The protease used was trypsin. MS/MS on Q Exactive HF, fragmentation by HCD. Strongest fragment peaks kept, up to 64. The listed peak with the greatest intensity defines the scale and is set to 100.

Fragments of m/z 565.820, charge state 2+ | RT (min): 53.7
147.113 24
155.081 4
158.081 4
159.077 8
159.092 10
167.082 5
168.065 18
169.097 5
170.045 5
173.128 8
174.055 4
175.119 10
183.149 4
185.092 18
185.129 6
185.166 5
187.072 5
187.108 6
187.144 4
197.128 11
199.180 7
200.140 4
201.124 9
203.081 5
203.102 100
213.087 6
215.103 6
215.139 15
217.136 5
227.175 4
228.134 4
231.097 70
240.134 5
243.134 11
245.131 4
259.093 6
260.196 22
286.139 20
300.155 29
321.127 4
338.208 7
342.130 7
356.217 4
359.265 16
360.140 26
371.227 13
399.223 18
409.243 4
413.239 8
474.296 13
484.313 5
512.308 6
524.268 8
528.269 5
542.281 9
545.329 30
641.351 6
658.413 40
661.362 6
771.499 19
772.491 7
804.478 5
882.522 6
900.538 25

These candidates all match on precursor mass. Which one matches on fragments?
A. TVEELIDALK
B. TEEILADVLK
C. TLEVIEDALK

Answer: B
b and y ions matched: 3 for A, 10 for B and 3 for C.

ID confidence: 99%
Ion assignments: 147.113: y1, 159.077: int(AD-CO), 185.129: int(LA), 187.072: int(AD), 187.108: int(DV-CO), 199.180: int(IL-CO), 203.102: a2, 213.087: b2-H2O, 215.103: int(DV), 215.139: int(EI-CO), 227.175: int(IL), 231.097: b2, 243.134: int(EI), 259.093: int(EE), 260.196: y2, 286.139: int(ADV), 300.155: int(LAD), 338.208: int(EIL-H2O), 342.130: b3-H2O, 356.217: int(EIL), 359.265: y3, 360.140: b3, 399.223: int(LADV), 413.239: int(ILAD), 474.296: y4, 545.329: y5, 658.413: y6, 771.499: y7, 882.522: y8-H2O, 900.538: y8